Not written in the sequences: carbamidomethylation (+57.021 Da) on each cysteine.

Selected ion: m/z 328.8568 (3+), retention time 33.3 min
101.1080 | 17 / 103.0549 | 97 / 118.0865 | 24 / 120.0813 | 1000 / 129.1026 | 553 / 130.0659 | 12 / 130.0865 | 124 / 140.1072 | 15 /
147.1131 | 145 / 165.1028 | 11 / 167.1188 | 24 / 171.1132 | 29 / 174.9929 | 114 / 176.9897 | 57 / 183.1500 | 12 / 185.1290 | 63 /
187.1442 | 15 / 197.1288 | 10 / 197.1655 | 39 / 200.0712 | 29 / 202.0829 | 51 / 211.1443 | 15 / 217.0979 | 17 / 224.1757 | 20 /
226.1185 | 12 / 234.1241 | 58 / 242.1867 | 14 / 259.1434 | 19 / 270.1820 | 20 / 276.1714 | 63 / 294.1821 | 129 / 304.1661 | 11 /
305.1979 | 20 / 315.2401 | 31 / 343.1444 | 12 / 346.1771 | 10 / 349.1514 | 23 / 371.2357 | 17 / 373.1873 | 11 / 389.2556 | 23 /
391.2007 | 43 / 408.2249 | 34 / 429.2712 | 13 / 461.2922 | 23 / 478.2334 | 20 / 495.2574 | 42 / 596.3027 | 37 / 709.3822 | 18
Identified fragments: y1 +K 147.1131; y2 +F 294.1821; y3 +N 408.2249; y4 +S 495.2574; y5 +T 596.3027; b2 +FK 276.1714; b3 +I 389.2556; y1-H2O 129.1026; y1-NH3 130.0865; y3-NH3 391.2007; y4-NH3 478.2334; b2-NH3 259.1434; internal SN 202.0829; internal KI 242.1867; internal SNF 349.1514; imm K 101.1080; imm F 120.0813
Plausible peptides:
#1 FKITSNFK, probability 99%
Molecular formula: C47H73N11O12 | Cleavages seen: 6 of 7

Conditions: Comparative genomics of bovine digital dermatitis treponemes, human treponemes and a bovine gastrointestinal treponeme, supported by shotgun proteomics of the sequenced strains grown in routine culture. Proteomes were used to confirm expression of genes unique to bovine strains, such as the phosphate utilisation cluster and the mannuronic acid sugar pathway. The sample: material: cell pellet. Proteins were proteolysed with trypsin. Which instrument? Q Exactive.